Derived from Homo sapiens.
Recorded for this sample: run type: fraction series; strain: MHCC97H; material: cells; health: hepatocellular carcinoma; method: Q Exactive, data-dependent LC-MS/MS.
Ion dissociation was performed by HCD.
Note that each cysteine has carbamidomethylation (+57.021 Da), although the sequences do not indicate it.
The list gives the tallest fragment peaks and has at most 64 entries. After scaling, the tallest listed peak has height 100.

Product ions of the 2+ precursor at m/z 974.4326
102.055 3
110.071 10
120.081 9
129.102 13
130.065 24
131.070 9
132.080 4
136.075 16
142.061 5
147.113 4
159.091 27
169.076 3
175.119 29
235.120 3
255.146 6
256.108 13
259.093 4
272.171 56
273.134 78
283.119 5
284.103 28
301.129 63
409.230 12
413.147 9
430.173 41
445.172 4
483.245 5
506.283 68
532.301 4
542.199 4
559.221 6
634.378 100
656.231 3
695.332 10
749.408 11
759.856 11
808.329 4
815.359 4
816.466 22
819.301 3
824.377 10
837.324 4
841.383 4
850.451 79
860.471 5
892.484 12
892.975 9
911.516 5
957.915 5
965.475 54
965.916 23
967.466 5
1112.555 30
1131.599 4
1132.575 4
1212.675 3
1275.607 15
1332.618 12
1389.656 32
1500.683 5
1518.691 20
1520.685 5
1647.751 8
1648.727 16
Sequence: NWEEGGYFN(deam)TDKPHPR
Certainty: confident
Theoretical neutral mass: 1946.8547 Da
Explained intensity: 83%
Backbone bonds with an ion: 14 of 15
Protein match: Fatty acid CoA ligase Acsl3 (ACSL3, O95573)
Residues: 510-525
Measured neutral mass: 1946.851 Da
What each peak is:
102.055 imm. E
110.071 imm. H
120.081 imm. F
136.075 imm. Y
159.091 imm. W
175.119 y(1)
235.120 internal-PH
255.146 y(2)-17
259.093 internal-EE
272.171 y(2)
273.134 a(2)
283.119 b(2)-18
284.103 b(2)-17
301.129 b(2)
409.230 y(3)
413.147 b(3)-17
430.173 b(3)
445.172 internal-WEE
483.245 y(8)(2+)
506.283 y(4)
559.221 b(4)
634.378 y(5)
656.231 b(6)-17
695.332 y(12)(2+)
749.408 y(6)
759.856 y(13)(2+)
815.359 y(14)-18(2+)
819.301 b(7)-17
824.377 y(14)(2+)
850.451 y(7)
965.475 y(8)
965.916 p-17(2+)
1112.555 y(9)
1275.607 y(10)
1332.618 y(11)
1389.656 y(12)
1500.683 y(13)-18
1518.691 y(13)
1647.751 y(14)